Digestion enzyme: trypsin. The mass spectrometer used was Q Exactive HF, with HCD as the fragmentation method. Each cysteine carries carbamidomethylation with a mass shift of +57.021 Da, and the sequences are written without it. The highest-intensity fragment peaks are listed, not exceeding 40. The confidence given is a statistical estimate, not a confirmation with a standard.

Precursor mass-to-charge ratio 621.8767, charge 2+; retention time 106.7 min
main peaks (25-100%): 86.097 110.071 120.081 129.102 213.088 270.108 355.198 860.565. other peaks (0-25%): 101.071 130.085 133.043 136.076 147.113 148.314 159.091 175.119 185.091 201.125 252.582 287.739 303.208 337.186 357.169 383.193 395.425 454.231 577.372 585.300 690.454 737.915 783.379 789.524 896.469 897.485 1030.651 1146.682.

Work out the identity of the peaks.
147.113 [y1 +K]; 577.372 [y5]; 690.454 [y6 +L]; 789.524 [y7 +V]; 860.565 [y8 +A]; 213.088 [b2 +PD]; 270.108 [b3 +G]; 383.193 [b4 +L]; 454.231 [b5 +A]; 129.102 [y1-H2O]; 130.085 [y1-NH3]; 185.091 [a2]; 355.198 [a4]; 86.097 [imm. L/I]; 120.081 [imm. F]

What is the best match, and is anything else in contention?
PDGLAVLGIFLK, probability 0.99

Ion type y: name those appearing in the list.
y1, y5, y6, y7 and y8.

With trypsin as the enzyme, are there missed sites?
The peptide contains none.

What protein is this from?
Carbonic anhydrase 2 (CA2, P00918), residues 137 to 148.